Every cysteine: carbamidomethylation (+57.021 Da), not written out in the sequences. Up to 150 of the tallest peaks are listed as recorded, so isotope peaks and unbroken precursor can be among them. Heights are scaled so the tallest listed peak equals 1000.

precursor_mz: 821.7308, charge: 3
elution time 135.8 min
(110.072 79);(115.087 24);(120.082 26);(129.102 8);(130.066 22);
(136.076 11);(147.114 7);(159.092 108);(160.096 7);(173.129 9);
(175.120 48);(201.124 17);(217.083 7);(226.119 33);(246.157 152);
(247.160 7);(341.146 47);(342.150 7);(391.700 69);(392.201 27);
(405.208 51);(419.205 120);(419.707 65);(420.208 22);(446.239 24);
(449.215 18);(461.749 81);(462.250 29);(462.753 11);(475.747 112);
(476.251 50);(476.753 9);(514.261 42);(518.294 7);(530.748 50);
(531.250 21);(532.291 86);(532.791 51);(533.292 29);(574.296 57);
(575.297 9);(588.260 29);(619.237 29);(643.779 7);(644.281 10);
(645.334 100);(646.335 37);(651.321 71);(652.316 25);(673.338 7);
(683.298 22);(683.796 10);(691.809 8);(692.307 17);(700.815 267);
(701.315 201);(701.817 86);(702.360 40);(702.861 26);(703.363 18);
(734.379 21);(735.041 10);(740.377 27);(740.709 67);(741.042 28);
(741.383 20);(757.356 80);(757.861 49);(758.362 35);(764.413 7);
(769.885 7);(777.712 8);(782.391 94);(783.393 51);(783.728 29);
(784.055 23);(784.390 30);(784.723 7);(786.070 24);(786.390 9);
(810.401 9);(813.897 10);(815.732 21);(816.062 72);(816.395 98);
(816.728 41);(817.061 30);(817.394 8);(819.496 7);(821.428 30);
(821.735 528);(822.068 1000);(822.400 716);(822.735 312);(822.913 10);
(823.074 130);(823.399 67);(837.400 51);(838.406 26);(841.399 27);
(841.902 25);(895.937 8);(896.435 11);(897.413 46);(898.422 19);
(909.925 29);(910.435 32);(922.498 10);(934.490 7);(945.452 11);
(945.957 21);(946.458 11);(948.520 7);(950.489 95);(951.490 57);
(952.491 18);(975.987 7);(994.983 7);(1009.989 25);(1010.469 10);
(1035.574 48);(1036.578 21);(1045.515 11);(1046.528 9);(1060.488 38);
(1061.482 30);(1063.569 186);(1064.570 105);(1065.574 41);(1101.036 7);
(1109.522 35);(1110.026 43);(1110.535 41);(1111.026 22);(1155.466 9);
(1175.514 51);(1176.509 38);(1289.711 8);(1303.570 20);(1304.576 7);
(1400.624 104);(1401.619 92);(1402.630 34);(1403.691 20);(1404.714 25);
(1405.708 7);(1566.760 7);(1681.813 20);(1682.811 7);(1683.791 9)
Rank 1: DEIRHWILPQDYDHAQAEAR
How sure: 99%
Molecular formula: C108H159N33O34
Share of listed intensity explained: 89%
Source protein: Reticulocalbin-1 (RCN1, Q15293)
Position in protein: 267-286
Peak identities: p^3+ isotope = 822.068, p^3+ 2nd isotope = 822.400, p^3+ = 821.735, p^3+ 3rd isotope = 822.735, y12^2+ = 700.815, y12^2+ isotope = 701.315, b8 = 1063.569, y2 = 246.157, b6^2+ = 419.205, b7^2+ = 475.747, imm(W) = 159.092, b8 isotope = 1064.570, y12 = 1400.624, y6 = 645.334, p-NH3^3+ isotope = 816.395, b7 = 950.489, y7 = 782.391, y12 isotope = 1401.619, y12^2+ 2nd isotope = 701.817, b8^2+ = 532.291, y13^2+ = 757.356, imm(H) = 110.072, p-NH3^3+ = 816.062, b5 = 651.321, y7^2+ = 391.700, y18^3+ isotope = 740.709, b6^2+ isotope = 419.707, y5 = 574.296, b7 isotope = 951.490, y19^3+ = 783.393, b6 = 837.400, y10 = 1175.514, b8^2+ isotope = 532.791, b7^2+ isotope = 476.251, y9^2+ = 530.748, y13^2+ isotope = 757.861, a8 = 1035.574, y1 = 175.120, internal PQD = 341.146, y8 = 897.413, b18^2+ isotope = 1110.026, b4 = 514.261, b18^2+ 2nd isotope = 1110.535, b8 2nd isotope = 1065.574, p-NH3^3+ 2nd isotope = 816.728, b11^2+ = 702.360, y9 = 1060.488, y10 isotope = 1176.509, y6 isotope = 646.335, y13^2+ 2nd isotope = 758.362, b18^2+ = 1109.522, y12 2nd isotope = 1402.630, internal PQ = 226.119, b14^2+ isotope = 910.435, y19^3+ 3rd isotope = 784.390, y9 isotope = 1061.482, p-NH3^3+ 3rd isotope = 817.061, b14^2+ = 909.925, b8^2+ 2nd isotope = 533.292, internal PQDYD = 619.237, y19^3+ isotope = 783.728, y10^2+ = 588.260, y18^3+ 2nd isotope = 741.042, y18^3+ = 740.377, y7^2+ isotope = 392.201, b13^2+ = 841.399, b11^2+ isotope = 702.861, b6 isotope = 838.406, b13^2+ isotope = 841.902, y4 = 446.239, y19^3+ 2nd isotope = 784.055, b6^2+ 2nd isotope = 420.208, p-H2O^3+ = 815.732, b15^2+ isotope = 945.957, y9^2+ isotope = 531.250, a8 isotope = 1036.578, b11 = 1403.691, y11 = 1303.570, b13 = 1681.813, y8 isotope = 898.422, b7 2nd isotope = 952.491, b11^2+ 2nd isotope = 703.363, y8^2+ = 449.215, y12-NH3^2+ = 692.307, b15^2+ = 945.452, b15^2+ 2nd isotope = 946.458, imm(Y) = 136.076, a7 = 922.498, y11-NH3^2+ isotope = 644.281, y14^2+ = 813.897, b7^2+ 2nd isotope = 476.753, y5 isotope = 575.297, y12-H2O^2+ = 691.809, a2 = 217.083, y11 isotope = 1304.576, b13 isotope = 1682.811, b12 = 1566.760, y11-NH3^2+ = 643.779, y2 isotope = 247.160, internal PQD isotope = 342.150, imm(W) isotope = 160.096

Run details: In terms of species, the sample is from Homo sapiens. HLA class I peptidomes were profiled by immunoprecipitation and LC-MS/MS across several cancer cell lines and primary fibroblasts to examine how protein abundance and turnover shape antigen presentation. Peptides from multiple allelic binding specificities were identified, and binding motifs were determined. The sample: material: cells; extract: HLA class I bound peptides (immunoprecipitation); fraction: SCX fraction 3. Method used for fragmentation: HCD.